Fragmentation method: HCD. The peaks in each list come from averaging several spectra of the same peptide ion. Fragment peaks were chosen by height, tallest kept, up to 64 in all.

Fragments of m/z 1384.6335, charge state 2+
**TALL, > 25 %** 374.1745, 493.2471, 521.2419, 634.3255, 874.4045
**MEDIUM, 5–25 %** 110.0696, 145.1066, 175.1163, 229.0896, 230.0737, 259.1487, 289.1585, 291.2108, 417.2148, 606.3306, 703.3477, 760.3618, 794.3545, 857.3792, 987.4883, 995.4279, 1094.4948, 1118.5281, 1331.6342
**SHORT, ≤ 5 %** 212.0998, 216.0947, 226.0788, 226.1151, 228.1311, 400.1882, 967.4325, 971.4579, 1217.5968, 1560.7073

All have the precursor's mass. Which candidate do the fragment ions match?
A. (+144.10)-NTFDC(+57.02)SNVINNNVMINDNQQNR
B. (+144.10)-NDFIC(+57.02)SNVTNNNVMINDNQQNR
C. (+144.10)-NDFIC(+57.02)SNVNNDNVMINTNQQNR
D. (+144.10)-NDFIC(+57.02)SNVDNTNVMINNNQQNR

Answer: C ((+144.10)-NDFIC(+57.02)SNVNNDNVMINTNQQNR). Matches (b and y ions) = 4 for A, 10 for B, 17 for C and 10 for D.

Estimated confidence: high
Fragment assignments: 145.1066 whole tag; 175.1163 y1; 216.0947 int. NT; 228.1311 int. IN; 229.0896 int. NN; 230.0737 int. ND; 259.1487 b1; 289.1585 y2; 374.1745 b2; 400.1882 y3-NH3; 417.2148 y3; 493.2471 a3; 521.2419 b3; 606.3306 a4; 634.3255 b4; 760.3618 y6; 794.3545 b5; 857.3792 y7-NH3; 874.4045 y7; 967.4325 a7; 987.4883 y8; 995.4279 b7; 1094.4948 b8; 1118.5281 y9; 1217.5968 y10; 1331.6342 y11; 1560.7073 y13